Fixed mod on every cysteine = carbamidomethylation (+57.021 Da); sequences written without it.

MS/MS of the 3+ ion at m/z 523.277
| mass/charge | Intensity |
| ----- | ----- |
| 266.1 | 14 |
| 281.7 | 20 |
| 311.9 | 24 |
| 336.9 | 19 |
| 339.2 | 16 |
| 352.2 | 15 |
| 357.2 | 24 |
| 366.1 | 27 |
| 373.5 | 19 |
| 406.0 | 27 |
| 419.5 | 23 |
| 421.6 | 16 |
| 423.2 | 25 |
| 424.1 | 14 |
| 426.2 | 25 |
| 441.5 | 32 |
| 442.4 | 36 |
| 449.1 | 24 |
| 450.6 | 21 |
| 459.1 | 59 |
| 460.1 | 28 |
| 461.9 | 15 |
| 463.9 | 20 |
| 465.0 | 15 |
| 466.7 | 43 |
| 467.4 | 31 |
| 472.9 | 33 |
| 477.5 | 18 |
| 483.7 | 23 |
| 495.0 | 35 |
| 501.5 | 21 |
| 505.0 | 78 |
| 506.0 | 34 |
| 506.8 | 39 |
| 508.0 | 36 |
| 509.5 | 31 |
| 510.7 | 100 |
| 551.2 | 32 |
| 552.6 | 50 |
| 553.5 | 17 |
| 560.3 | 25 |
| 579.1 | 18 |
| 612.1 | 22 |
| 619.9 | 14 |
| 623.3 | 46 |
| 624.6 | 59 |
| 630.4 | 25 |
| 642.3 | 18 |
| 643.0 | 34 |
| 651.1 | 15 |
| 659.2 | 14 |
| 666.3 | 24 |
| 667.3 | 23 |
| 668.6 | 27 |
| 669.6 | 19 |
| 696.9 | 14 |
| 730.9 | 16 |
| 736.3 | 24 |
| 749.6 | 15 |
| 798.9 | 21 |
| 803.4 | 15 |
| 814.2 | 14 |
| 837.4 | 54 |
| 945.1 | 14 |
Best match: MEKQTITIYDVAR [high, 85%]
Molecular formula: C68H114N18O22S
Calculated mass: 1566.8076 Da
Matched intensity: 10%
From protein: Catabolite control protein A (C8U37_109115, A0A2T5IKK2)
Residues: 1-13
Species: Trichococcus patagoniensis
Observed mass: 1566.809 Da
What each peak is: {"b6++": 366.1, "y7++": 419.5, "y5+": 623.3, "y6+": 736.3, "y7+": 837.4}

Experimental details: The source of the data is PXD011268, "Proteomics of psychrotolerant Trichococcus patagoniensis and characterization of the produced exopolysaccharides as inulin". The sample material stems from Trichococcus patagoniensis. Experimental condition: strain: DSM 18806T; material: cells; treatment: growth at 0 °C; extract: French press lysate, in-gel tryptic digest; fraction: gel slice c. The proteins were cleaved with trypsin. Setup: LTQ Orbitrap, CID. The fragment scans are low resolution (about ±0.5 m/z).